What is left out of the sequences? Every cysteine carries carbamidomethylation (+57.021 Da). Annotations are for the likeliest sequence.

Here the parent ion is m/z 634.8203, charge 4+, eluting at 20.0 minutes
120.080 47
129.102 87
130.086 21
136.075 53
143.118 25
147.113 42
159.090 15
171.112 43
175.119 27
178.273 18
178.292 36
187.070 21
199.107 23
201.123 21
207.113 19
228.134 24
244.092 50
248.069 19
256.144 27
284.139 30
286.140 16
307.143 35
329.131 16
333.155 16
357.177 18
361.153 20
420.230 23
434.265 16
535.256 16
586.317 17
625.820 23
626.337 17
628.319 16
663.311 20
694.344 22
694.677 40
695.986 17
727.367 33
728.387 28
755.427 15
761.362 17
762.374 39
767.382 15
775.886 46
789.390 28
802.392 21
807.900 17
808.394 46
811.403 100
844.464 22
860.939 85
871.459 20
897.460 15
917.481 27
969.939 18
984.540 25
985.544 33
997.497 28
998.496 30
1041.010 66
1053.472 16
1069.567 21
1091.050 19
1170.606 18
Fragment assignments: y1 +K = 147.113; y2 +C = 307.143; y3 +L = 420.230; y4 +D = 535.256; y5 +Q = 663.311; y6 +V = 762.374; y13^2 = 775.886; y14^2 +A = 811.403; y15^2 +V = 860.939; y16^2 +L = 917.481; y17^2 +C = 997.497; y18^2 +S = 1041.010; y18^3 = 694.344; y19^3 +V = 727.367; y21^3 +GE = 789.390; y22^3 +G = 808.394; b2 +LG = 171.112; b3 +G = 228.134; b4 +E = 357.177; y1-H2O = 129.102; y1-NH3 = 130.086; y14-H2O^2 = 802.392; b13-NH3^2 = 628.319; a2 = 143.118; int. GE = 187.070; int. QD = 244.092; int. SC = 248.069; int. GEV = 286.140; int. SCL = 361.153; y18^3 13C = 694.677
Assignment: LGGEVSCLVAGTKCDKVVQDLCK (99%)
Modifications: only the fixed ones | Molecular formula: C105H182N30O36S3 | Precursor mass error: +1.0 ppm | Backbone bonds with an ion: 16 of 22 | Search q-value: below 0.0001 | Organism: Mus musculus

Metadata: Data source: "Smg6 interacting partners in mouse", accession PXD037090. The origin of the sample is Mus musculus. Conditions of this sample: material: chromatoid body from testis; genotype: Smg6 germ-cell conditional knockout (Ngn3-Cre); extract: DDX4 immunoprecipitation (chromatoid body isolation). The sample was digested using trypsin. Run on LTQ Orbitrap Elite, fragmented with HCD.